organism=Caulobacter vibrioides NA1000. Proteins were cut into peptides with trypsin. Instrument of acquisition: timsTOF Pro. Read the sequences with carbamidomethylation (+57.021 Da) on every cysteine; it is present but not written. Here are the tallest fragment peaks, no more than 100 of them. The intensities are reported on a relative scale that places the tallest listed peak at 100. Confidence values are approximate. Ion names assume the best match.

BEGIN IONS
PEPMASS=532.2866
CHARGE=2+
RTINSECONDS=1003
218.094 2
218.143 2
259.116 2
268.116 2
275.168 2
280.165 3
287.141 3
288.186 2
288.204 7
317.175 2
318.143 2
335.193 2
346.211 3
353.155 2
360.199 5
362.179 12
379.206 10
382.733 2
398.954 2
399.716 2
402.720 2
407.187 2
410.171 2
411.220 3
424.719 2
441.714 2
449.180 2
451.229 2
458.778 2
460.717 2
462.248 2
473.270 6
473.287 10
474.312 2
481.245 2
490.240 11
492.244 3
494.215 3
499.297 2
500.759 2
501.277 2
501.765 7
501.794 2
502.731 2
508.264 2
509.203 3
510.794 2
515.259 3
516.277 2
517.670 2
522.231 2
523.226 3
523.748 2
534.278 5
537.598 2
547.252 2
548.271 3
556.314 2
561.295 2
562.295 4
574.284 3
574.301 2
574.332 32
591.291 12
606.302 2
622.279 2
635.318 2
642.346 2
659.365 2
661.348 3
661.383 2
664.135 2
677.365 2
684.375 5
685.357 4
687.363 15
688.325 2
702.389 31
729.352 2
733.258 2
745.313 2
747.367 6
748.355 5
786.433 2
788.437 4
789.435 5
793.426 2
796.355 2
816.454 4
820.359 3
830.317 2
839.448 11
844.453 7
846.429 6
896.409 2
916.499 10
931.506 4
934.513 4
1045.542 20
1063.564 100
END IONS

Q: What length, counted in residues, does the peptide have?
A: Residue count: 9.

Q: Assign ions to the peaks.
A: y_3 +QGR (360.199), y_4 +I (473.287), y_5 +T (574.332), y_6 +Q (702.389), y_7 +H (839.448), b_3 +(-17.03)-QIH (362.179), b_4 +Q (490.240), b_5 +T (591.291), y_5-H2O (556.314), y_6-H2O (684.375), y_6-NH3 (685.357), y_7-H2O 2+ (411.220), y_8-H2O (934.513), b_5-H2O 2+ (287.141), a_4 (462.248), precursor (1063.564), int(IHQ) (379.206)

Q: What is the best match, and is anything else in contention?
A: (-17.03)-QIHQTIQGR
ID confidence: almost certain, 99%

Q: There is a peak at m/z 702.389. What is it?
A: m/z 702.389 is identified as y_6, representing the last 6 residues (QTIQGR), charge 1+.

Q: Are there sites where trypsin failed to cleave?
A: No.

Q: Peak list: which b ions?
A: b3, b4 and b5.

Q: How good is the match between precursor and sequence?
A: Theoretical m/z = 532.2858, thus error = +1.5 ppm.